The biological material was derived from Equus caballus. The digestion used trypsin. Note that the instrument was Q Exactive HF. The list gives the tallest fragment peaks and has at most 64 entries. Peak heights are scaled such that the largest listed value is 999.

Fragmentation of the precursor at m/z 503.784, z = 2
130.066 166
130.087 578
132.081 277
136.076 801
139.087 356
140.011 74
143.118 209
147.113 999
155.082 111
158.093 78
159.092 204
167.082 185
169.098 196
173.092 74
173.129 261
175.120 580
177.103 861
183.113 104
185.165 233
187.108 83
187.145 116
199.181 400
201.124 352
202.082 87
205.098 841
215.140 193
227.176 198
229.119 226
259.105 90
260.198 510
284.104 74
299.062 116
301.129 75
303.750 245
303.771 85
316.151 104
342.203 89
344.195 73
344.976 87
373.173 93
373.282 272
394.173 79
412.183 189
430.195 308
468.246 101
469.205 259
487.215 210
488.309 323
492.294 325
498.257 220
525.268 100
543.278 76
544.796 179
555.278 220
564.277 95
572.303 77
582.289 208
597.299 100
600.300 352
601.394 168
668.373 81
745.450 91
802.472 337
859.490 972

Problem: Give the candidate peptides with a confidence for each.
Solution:
- FGGGSLDLLK	99%

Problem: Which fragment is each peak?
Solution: {"130.087": "y1-NH3", "147.113": "y1", "177.103": "a2", "202.082": "internal-GGS", "205.098": "b2", "259.105": "internal-GGGS", "260.198": "y2", "301.129": "b4-H2O", "316.151": "internal-SLD", "342.203": "internal-LDL", "373.173": "internal-GSLD", "373.282": "y3", "488.309": "y4", "601.394": "y5", "745.450": "y7", "802.472": "y8", "859.490": "y9"}